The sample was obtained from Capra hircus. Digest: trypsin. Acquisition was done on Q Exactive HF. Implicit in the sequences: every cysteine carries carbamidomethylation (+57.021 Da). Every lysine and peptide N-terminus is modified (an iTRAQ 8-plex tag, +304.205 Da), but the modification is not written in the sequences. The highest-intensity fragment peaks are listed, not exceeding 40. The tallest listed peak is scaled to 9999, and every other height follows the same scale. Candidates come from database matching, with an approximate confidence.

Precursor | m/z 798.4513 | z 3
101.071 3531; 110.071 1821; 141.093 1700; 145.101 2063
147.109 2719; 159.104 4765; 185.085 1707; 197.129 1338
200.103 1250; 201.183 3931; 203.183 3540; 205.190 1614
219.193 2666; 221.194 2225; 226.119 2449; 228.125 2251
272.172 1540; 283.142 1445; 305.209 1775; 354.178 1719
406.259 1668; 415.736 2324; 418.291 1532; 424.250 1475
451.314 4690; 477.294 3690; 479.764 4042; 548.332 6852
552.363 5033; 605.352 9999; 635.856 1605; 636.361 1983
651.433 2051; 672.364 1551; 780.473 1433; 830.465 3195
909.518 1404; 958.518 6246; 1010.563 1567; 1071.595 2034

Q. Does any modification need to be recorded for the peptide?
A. No reportable modification.

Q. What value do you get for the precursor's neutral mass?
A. 2392.332 Da, found by subtracting 1.00728 from the m/z and multiplying the difference by 3.

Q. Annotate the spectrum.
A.
- 101.071: Imm-Q
- 200.103: internal QA
- 226.119: internal PQ
- 305.209: cleaved tag
- 354.178: internal PQQ
- 406.259: b1
- 451.314: y1
- 477.294: b2
- 548.332: b3
- 552.363: y2
- 605.352: b4
- 651.433: y3
- 780.473: y4
- 830.465: b6
- 909.518: y5
- 958.518: b7
- 1010.563: y6
- 1071.595: b8

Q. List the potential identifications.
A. TAAGPQQIQALTEEVTK - 0.99

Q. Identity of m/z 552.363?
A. mz=552.363; ion=y2; description=the last 2 residues (TK), charge 1+

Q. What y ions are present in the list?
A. y1, y2, y3, y4, y5 and y6.

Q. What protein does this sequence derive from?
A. Methionine--tRNA ligase, cytoplasmic (MARS1, A0A8C2S5D8), residues 828 to 844.